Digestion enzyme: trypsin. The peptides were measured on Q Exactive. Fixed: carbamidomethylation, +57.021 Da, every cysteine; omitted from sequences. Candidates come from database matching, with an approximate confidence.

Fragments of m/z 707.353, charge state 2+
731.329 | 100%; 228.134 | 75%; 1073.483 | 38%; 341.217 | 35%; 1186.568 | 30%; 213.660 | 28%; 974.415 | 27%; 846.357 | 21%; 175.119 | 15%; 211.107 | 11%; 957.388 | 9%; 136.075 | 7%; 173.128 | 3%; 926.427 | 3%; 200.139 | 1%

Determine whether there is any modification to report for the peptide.
Yes; deamidation on Q11.

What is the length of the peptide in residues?
The peptide has 13 residues.

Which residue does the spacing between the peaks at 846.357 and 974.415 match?
Here the gap is 128.058, a match for glutamine (Q) with its residue mass of 128.059.

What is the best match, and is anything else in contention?
VQIVQDPSGGQ(+0.98)ER (prob. 0.90)

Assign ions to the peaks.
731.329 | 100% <y7>; 228.134 | 75% <b2>; 1073.483 | 38% <y10>; 341.217 | 35% <b3>; 1186.568 | 30% <y11>; 213.660 | 28% <?>; 974.415 | 27% <y9>; 846.357 | 21% <y8>; 175.119 | 15% <y1>; 211.107 | 11% <b2-NH3>; 957.388 | 9% <y9-NH3>; 136.075 | 7% <?>; 173.128 | 3% <?>; 926.427 | 3% <?>; 200.139 | 1% <a2>

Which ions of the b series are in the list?
b2 and b3.

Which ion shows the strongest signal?
The peak at m/z 731.329 comes from y7, that is, the last 7 residues (PSGGQER), charge 1+.